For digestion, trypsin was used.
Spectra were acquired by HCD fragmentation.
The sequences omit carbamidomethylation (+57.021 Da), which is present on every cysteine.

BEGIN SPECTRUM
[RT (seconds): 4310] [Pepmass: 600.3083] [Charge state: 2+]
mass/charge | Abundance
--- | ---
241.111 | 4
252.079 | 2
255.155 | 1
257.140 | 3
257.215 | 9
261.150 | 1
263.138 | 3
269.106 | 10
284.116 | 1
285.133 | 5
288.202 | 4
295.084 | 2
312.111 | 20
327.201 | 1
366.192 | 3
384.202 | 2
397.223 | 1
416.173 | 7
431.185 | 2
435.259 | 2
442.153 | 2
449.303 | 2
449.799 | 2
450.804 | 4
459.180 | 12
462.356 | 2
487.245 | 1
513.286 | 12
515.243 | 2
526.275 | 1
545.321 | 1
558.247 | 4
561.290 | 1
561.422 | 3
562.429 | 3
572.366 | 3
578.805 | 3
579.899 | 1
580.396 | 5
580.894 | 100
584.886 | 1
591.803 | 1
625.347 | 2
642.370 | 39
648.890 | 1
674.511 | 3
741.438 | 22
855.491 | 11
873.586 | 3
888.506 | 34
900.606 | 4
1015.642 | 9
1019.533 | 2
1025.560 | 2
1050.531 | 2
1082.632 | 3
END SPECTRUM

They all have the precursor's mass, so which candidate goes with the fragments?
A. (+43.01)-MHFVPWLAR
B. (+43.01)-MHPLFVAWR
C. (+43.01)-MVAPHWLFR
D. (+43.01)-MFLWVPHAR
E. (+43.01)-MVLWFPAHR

(+43.01)-MHFVPWLAR, listed as A. Matched b and y ion counts: 9 for A, 4 for B, 2 for C, 2 for D and 2 for E.

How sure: almost certain, 98%
Labelled peaks: a2 (284.116) | b2 (312.111) | internal-HFV (384.202) | internal-PWL (397.223) | a3 (431.185) | b3 (459.180) | y8²⁺ (513.286) | y4 (545.321) | b4 (558.247) | y5-NH3 (625.347) | y5 (642.370) | y6 (741.438) | y7 (888.506) | y8 (1025.560)